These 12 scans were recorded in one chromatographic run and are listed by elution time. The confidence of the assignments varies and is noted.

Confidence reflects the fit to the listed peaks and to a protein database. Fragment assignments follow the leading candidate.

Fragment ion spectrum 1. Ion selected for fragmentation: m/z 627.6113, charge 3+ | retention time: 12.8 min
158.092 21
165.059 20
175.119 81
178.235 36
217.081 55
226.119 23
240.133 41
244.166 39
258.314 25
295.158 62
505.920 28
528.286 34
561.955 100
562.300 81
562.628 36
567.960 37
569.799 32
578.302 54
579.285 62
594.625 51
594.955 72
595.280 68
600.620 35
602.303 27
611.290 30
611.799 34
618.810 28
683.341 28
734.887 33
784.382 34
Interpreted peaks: none
Best candidate: unassigned

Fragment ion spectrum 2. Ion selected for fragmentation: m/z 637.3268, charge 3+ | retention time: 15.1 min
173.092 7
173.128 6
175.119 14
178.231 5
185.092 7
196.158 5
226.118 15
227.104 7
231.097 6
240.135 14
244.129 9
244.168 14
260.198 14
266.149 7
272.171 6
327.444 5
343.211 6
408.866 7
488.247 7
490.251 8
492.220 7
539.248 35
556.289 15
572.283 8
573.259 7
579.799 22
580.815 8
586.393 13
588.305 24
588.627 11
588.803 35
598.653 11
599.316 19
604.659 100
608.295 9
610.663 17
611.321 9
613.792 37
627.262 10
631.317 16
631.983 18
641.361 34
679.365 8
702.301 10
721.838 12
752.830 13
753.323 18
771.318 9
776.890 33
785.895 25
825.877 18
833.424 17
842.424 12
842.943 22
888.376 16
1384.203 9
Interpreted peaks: none
Best candidate: unknown

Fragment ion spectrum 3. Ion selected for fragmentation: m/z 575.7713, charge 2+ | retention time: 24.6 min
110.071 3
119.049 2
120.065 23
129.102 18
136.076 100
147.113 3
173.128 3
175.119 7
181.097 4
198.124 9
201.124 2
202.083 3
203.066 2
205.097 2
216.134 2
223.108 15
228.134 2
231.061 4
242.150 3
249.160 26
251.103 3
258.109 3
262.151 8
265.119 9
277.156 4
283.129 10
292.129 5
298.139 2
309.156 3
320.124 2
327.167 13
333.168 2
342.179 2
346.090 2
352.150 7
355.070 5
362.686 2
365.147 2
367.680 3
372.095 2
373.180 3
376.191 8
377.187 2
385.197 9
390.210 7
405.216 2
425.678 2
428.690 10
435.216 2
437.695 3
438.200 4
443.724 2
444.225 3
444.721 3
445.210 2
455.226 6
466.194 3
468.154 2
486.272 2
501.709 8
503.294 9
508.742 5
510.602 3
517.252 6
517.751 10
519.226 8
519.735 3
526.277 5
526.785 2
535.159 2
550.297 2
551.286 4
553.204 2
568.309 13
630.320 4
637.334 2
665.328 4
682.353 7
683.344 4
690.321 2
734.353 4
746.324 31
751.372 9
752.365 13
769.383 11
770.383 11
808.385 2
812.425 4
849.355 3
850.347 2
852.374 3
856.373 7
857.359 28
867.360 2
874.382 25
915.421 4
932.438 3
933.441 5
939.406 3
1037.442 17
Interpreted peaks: 175.119 [y1 +R] | 262.151 [y2 +S] | 390.210 [y3 +Q] | 503.294 [y4 +I] | 746.324 [y5 +Y[Phospho]] | 874.382 [y6 +Q] | 437.695 [y6++] | 1037.442 [y7 +Y] | 519.226 [y7++] | 277.156 [b2 +IY] | 405.216 [b3 +Q] | 373.180 [y3-NH3] | 486.272 [y4-NH3] | 856.373 [y6-H2O] | 857.359 [y6-NH3] | 428.690 [y6-H2O++] | 249.160 [a2] | 526.785 [p-H3PO4++] | 242.150 [internal IQ] | 292.129 [internal YQ] | 372.095 [internal QY[Phospho]] | 535.159 [internal YQY[Phospho]] | 136.076 [immonium Y]
Best candidate: IYQY[Phospho]IQSR, probability 0.95
Mods: phosphorylation on Y4; Monoisotopic mass: 1149.5220 Da; Precursor mass error: +5.3 ppm; Share of listed intensity explained: 45%; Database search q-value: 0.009

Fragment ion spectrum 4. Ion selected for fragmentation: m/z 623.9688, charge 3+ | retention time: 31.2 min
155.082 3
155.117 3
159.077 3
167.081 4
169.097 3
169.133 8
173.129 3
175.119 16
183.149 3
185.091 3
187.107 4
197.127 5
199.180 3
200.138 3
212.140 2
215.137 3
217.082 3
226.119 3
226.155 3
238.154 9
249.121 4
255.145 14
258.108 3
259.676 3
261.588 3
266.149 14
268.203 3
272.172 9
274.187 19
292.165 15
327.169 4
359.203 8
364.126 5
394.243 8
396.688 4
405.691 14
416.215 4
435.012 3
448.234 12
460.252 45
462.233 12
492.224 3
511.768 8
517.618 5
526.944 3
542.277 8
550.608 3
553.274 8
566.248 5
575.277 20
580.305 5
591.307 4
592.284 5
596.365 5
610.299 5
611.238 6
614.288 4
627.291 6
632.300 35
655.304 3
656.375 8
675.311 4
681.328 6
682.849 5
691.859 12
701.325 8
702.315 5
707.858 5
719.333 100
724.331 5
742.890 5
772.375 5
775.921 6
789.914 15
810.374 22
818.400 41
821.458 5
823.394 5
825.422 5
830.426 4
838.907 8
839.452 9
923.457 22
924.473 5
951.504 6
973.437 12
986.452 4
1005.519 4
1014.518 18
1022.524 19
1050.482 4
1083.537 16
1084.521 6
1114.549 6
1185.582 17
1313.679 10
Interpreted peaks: none
Best candidate: no confident match

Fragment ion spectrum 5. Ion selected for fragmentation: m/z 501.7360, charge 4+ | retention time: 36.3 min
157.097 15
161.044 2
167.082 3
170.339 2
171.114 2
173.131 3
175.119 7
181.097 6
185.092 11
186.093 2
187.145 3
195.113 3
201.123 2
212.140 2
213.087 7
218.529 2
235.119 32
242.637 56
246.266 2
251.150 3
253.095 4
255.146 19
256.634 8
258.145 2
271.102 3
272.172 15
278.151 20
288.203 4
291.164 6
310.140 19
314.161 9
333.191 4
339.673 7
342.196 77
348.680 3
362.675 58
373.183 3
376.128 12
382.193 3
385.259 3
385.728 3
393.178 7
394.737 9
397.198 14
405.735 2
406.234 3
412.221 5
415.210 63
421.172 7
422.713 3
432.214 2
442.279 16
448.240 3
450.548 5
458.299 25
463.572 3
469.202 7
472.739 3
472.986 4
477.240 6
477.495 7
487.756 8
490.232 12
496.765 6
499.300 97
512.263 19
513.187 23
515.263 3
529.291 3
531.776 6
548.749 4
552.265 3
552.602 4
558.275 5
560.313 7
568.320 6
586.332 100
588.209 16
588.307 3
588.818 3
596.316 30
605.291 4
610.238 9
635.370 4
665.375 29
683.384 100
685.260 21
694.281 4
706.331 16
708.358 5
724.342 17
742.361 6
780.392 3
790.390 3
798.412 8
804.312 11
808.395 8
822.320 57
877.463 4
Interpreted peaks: none
Best candidate: unknown

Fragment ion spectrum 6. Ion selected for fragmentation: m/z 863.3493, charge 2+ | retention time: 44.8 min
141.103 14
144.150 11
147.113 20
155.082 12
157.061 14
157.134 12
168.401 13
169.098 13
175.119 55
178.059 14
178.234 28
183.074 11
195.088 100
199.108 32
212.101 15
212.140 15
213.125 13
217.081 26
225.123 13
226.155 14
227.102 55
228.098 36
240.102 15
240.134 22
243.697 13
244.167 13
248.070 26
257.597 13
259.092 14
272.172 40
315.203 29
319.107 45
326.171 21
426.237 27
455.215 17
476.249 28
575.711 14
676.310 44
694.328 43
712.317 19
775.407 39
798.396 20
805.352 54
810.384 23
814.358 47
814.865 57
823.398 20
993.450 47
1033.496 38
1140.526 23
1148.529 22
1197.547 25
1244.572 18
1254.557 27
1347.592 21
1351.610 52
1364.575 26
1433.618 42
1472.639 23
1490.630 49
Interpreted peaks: 175.119 [y1 +R] | 476.249 [y4 +TAE] | 775.407 [y6 +WL] | 1033.496 [y8 +EE] | 1148.529 [y9 +D] | 1364.575 [y11 +SE] | 195.088 [b2 +HG] | 1347.592 [y11-NH3] | 1433.618 [y12-H3PO4] | 1490.630 [y13-H3PO4] | 814.358 [p-H3PO4++] | 814.865 [p-H3PO4++ M+1]
Best candidate: HGS[Phospho]SEDEEWLTAER, probability 0.55 or HGSS[Phospho]EDEEWLTAER, probability 0.30

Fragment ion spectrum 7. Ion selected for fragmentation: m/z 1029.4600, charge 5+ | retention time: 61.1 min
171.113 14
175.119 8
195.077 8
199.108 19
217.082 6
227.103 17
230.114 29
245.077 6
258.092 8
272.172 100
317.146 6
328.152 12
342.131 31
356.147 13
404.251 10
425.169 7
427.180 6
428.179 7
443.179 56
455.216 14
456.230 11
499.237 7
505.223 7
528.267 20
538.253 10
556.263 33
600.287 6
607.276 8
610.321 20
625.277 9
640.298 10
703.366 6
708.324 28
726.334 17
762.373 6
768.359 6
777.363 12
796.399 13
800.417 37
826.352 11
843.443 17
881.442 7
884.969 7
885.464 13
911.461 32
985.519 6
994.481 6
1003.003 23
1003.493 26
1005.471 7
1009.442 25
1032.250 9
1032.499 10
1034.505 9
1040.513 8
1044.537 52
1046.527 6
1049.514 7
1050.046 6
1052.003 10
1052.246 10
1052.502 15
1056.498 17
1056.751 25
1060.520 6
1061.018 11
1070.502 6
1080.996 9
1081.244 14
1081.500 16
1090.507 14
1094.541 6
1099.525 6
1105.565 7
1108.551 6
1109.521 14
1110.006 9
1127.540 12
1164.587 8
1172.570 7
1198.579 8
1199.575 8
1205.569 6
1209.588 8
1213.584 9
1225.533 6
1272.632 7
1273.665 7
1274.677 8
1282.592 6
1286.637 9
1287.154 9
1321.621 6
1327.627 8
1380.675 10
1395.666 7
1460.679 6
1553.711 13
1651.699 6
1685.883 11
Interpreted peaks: none
Best candidate: no confident match

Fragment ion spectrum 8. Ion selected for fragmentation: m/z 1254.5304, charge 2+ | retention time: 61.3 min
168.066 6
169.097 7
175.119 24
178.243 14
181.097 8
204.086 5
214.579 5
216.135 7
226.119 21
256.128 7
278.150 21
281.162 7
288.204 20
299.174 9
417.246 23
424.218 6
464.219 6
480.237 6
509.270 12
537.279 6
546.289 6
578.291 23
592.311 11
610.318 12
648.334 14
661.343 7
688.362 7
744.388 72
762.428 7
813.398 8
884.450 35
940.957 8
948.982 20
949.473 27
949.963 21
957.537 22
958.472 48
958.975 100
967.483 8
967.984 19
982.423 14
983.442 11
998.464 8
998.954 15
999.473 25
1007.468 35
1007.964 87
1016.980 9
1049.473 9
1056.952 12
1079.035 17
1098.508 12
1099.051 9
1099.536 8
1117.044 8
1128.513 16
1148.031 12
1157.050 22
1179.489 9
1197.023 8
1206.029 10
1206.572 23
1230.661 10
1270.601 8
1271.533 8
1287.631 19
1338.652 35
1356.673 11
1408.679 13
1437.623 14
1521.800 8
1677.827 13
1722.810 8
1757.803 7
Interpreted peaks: none
Best candidate: no reliable match

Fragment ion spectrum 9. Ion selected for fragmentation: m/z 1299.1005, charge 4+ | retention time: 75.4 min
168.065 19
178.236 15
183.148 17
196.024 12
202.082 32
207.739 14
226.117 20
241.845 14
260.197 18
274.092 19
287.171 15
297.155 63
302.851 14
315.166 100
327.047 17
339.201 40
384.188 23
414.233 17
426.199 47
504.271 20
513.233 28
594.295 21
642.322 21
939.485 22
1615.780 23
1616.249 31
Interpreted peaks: none
Best candidate: not identified

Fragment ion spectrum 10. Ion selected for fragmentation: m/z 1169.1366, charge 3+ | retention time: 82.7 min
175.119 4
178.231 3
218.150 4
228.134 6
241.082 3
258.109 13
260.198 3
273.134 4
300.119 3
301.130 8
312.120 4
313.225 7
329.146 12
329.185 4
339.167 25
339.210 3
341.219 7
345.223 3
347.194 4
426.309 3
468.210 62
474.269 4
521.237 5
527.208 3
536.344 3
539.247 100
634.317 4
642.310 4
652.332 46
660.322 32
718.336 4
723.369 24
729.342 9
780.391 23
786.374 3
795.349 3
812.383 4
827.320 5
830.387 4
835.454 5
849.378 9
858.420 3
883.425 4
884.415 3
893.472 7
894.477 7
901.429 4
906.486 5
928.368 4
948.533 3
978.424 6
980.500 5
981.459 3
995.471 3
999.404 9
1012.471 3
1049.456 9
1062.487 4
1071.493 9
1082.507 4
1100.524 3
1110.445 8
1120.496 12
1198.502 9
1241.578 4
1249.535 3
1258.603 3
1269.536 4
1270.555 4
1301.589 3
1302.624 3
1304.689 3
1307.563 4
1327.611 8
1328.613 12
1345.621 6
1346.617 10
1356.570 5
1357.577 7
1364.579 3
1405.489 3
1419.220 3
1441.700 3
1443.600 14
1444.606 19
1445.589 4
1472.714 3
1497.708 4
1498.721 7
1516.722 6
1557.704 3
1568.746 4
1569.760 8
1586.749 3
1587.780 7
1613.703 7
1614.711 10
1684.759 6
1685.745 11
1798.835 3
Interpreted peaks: none
Best candidate: not identified

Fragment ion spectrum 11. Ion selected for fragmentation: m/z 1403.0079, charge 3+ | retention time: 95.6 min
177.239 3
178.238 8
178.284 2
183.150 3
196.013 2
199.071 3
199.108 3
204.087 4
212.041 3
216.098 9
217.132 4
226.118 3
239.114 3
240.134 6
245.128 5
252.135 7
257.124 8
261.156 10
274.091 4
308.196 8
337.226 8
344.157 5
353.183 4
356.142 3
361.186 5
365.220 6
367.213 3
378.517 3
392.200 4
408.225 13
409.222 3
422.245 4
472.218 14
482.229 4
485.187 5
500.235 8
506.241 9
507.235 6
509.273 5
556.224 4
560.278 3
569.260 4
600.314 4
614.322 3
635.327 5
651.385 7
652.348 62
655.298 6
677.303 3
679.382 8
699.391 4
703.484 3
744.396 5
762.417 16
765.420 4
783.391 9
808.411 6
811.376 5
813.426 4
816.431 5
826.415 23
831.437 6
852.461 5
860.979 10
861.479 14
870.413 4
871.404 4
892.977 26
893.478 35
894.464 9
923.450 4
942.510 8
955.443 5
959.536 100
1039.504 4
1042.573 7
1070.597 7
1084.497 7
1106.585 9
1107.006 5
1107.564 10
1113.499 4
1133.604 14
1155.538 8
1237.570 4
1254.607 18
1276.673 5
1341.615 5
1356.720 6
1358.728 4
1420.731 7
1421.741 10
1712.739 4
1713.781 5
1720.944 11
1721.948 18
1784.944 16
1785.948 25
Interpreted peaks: 261.156 [y2 +NK] | 408.225 [y3 +F] | 652.348 [y5 +PF] | 765.420 [y6 +L] | 959.536 [y8 +PP] | 1106.585 [y9 +M[Oxidation]] | 1276.673 [y11 +GL] | 1420.731 [y13 +GS] | 1784.944 [y17] | 892.977 [y17++] | 216.098 [b2 +SQ] | 344.157 [b3 +Q] | 472.218 [b4 +Q] | 600.314 [b5 +K] | 826.415 [b7 +PE] | 955.443 [b8 +E] | 1084.497 [b9 +E] | 1155.538 [b10 +A] | 1254.607 [b11 +V] | 1341.615 [b12 +S] | 635.327 [y5-NH3] | 942.510 [y8-NH3] | 1042.573 [y9-CH4SO] | 1720.944 [y17-CH4SO] | 860.979 [y17-CH4SO++] | 199.071 [b2-NH3] | 569.260 [b10-H2O++] | 1237.570 [b11-NH3] | 199.108 [internal PT] | 217.132 [internal PF-CO] | 245.128 [internal PF] | 252.135 [internal PGP] | 257.124 [internal QQ] | 308.196 [internal PPL] | 365.220 [internal IPGP] | 392.200 [internal PFF] | 485.187 [internal PEEE] | 500.235 [internal PTATE] | 506.241 [internal PFFN] | 509.273 [internal PGPLGS] | 556.224 [internal PEEEA] | 655.298 [internal PEEEAV] | 699.391 [internal PPLPFF] | 861.479 [y17-CH4SO++ M+1] | 893.478 [y17++ M+1] | 1421.741 [y13 M+1] | 1721.948 [y17-CH4SO M+1] | 1785.948 [y17 M+1]
Best candidate: SQQQKPEEEAVSSSQS[Phospho]PTATEIPGPLGSGLM[Oxidation]PPLPFFNK, probability 0.70 or SQQQKPEEEAVSSS[Phospho]QSPTATEIPGPLGSGLM[Oxidation]PPLPFFNK, probability 0.10 or SQQQKPEEEAVSSSQSPTAT[Phospho]EIPGPLGSGLM[Oxidation]PPLPFFNK, probability 0.05 or SQQQKPEEEAVSSSQSPT[Phospho]ATEIPGPLGSGLM[Oxidation]PPLPFFNK, probability 0.05

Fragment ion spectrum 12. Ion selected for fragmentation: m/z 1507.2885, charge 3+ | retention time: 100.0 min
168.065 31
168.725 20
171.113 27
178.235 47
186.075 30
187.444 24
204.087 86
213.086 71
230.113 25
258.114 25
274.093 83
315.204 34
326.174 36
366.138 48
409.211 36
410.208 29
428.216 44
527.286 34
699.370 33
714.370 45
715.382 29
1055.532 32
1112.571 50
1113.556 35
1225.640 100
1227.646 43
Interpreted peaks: none
Best candidate: no confident match

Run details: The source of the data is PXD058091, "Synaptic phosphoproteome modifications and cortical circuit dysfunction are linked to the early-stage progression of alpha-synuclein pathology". Organism of origin: Mus musculus. Sample conditions: strain: C57; material: sensorimotor cortex homogenate; treatment: monomeric alpha-synuclein (control); time: 3 months post-injection; extract: phosphopeptide enrichment (PolyMAC). Digestion of the proteins employed trypsin. The instrument in this experiment was Orbitrap Fusion Lumos; ions were fragmented by HCD.